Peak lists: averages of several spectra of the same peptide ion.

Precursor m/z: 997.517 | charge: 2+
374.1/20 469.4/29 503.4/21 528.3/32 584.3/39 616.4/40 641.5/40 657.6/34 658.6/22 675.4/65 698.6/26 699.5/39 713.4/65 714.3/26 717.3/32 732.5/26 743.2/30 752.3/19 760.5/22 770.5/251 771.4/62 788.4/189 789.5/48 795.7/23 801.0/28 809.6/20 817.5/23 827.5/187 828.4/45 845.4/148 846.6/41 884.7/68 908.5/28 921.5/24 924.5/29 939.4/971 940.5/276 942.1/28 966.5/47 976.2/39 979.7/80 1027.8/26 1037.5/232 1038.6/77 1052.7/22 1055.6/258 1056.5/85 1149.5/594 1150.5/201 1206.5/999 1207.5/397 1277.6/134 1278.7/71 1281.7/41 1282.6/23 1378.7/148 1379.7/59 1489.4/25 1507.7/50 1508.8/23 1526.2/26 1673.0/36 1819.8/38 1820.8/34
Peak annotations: {"b3+": 374.1, "y4+": 584.3, "b5+": 616.4, "b6-H2O+": 699.5, "y5+": 713.4, "y5+ M+1": 714.3, "b6+": 717.3, "a7+": 760.5, "b7-H2O+": 770.5, "b7+": 788.4, "b7+ M+1": 789.5, "a8+": 817.5, "b8-H2O+": 827.5, "b8-H2O+ M+1": 828.4, "b8+": 845.4, "b8+ M+1": 846.6, "b9-H2O+": 924.5, "y7+": 939.4, "y7+ M+1": 940.5, "b10-H2O+": 1037.5, "b10+": 1055.6, "b10+ M+1": 1056.5, "y9+": 1149.5, "y9+ M+1": 1150.5, "y10+": 1206.5, "y10+ M+1": 1207.5, "y11+": 1277.6, "y11+ M+1": 1278.7, "b12+": 1281.7, "b12+ M+1": 1282.6, "y12+": 1378.7, "y12+ M+1": 1379.7, "b16+": 1819.8, "b16+ M+1": 1820.8}
Best candidate: LIFLETAGPIPEEDFFR
P(correct): 0.99
PTMs: none
Calculated monoisotopic mass: 1993.0197 Da
Bonds covered: 9 of 16
Protein match: Exosome complex component rrp46 (rrp46, O42894)
Organism: Schizosaccharomyces pombe
Residues whose order the peaks leave open: L1-F3, L4-E5, P9-I10, P11-E12, D14-F16

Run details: The sample was obtained from Schizosaccharomyces pombe. The peptide ions were fragmented by CID. Fragments were measured at unit resolution, so match them within 0.5 m/z.